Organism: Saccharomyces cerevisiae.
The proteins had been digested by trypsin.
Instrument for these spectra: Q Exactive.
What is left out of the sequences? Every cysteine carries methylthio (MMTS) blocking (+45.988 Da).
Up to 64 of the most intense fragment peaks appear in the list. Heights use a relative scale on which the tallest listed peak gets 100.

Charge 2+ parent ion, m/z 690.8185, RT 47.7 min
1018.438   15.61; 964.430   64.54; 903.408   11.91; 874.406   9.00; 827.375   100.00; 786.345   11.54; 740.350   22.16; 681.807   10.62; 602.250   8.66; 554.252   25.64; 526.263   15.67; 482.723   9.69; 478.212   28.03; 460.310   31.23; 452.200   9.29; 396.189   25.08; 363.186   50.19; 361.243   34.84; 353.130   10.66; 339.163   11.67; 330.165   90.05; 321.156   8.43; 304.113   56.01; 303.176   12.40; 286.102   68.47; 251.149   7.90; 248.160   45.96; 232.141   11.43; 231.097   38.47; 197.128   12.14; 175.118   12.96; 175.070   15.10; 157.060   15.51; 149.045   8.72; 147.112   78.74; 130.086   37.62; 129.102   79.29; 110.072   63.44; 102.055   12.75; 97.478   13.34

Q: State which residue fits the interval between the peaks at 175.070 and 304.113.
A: A gap of 129.043 fits glutamate (E), residue mass 129.043.

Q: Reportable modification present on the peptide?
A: Negative.

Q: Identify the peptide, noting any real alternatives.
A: SSELHSYVDSEK (confidence 0.99)

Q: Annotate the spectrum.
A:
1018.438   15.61 [b9]; 964.430   64.54 [y8]; 903.408   11.91 [b8]; 874.406   9.00 [?]; 827.375   100.00 [y7]; 786.345   11.54 [b7-H2O]; 740.350   22.16 [y6]; 681.807   10.62 [parent-H2O++]; 602.250   8.66 [?]; 554.252   25.64 [b5]; 526.263   15.67 [a5]; 482.723   9.69 [y8++]; 478.212   28.03 [y4]; 460.310   31.23 [?]; 452.200   9.29 [?]; 396.189   25.08 [?]; 363.186   50.19 [y3]; 361.243   34.84 [?]; 353.130   10.66 [?]; 339.163   11.67 [?]; 330.165   90.05 [int SEL]; 321.156   8.43 [?]; 304.113   56.01 [b3]; 303.176   12.40 [?]; 286.102   68.47 [b3-H2O]; 251.149   7.90 [int LH]; 248.160   45.96 [?]; 232.141   11.43 [?]; 231.097   38.47 [?]; 197.128   12.14 [?]; 175.118   12.96 [?]; 175.070   15.10 [b2]; 157.060   15.51 [b2-H2O]; 149.045   8.72 [?]; 147.112   78.74 [y1]; 130.086   37.62 [y1-NH3]; 129.102   79.29 [y1-H2O]; 110.072   63.44 [immonium H]; 102.055   12.75 [immonium E]; 97.478   13.34 [?]

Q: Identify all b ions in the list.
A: b2, b3, b5, b8 and b9.

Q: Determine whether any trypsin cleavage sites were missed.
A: None.